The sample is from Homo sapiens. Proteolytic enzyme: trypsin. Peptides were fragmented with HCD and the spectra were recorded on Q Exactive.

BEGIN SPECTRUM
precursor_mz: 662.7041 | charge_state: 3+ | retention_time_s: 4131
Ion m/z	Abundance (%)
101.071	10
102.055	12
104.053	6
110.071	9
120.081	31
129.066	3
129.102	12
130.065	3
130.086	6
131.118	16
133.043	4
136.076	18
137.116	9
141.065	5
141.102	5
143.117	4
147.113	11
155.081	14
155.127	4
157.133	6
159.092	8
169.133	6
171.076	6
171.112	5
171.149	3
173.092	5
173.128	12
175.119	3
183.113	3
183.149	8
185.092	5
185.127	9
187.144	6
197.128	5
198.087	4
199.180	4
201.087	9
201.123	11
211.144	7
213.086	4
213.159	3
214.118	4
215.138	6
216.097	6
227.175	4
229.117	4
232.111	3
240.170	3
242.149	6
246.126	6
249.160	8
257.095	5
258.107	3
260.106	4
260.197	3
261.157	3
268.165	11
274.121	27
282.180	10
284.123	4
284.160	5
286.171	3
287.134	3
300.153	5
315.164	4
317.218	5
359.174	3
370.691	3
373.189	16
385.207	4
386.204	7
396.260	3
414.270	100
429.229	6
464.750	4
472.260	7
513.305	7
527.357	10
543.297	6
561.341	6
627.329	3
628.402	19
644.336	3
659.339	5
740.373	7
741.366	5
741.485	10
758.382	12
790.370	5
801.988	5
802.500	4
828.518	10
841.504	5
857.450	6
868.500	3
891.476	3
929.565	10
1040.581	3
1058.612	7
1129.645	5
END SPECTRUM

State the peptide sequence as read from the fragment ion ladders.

With m/z 662.7041 and charge 3+, the precursor has a neutral mass of 1985.090 Da.

Stepping through the y ions from the C-terminus, beginning from water plus a proton (19.018):
y1 147.113: +128.095 = K
y2 260.197: +113.084 = L/I
y3 317.218: +57.021 = G
y4 414.270: +97.052 = P
y5 527.357: +113.087 = L/I
y6 628.402: +101.045 = T
y7 741.485: +113.083 = L/I
y8 828.518: +87.033 = S
y9 929.565: +101.047 = T
y10 1058.612: +129.047 = E
y11 1129.645: +71.033 = A
MH+ exceeds the last y ion by 856.45, corresponding to a gap of unknown composition

Stepping through the b ions from the N-terminus, beginning from a proton (1.007):
b2 274.121: +273.114 = a gap that fits C(+57.02) + L/I, or S + W (order open)
b3 373.189: +99.068 = V
b4 472.260: +99.071 = V
b5 543.297: +71.037 = A
b6 644.336: +101.039 = T
b7 758.382: +114.046 = N
b8 857.450: +99.068 = V

Putting the steps together: {273.114}VVATNVAETSLTLPGLK. This is not a full sequence. L stands for leucine or isoleucine, which have the same mass.

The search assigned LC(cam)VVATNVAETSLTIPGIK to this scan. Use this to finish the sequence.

Gap 273.114 -> LC(cam) (273.115)
Calculated mass 1985.087 Da; observed 1985.090 Da.

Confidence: 99%
Labelled peaks: 147.113: y1, 260.197: y2, 317.218: y3, 414.270: y4, 527.357: y5, 628.402: y6, 741.485: y7, 828.518: y8, 929.565: y9, 1058.612: y10, 1129.645: y11, 274.121: b2, 373.189: b3, 472.260: b4, 543.297: b5, 644.336: b6, 758.382: b7, 857.450: b8, 129.102: y1-H2O, 130.086: y1-NH3, 396.260: y4-H2O, 740.373: b7-H2O, 741.366: b7-NH3, 246.126: a2, 268.165: internal IPG, 287.134: internal ATN, 300.153: internal VAE, 315.164: internal TNV, 359.174: internal C(cam)VV, 386.204: internal VATN, 102.055: imm E, 133.043: imm C(cam)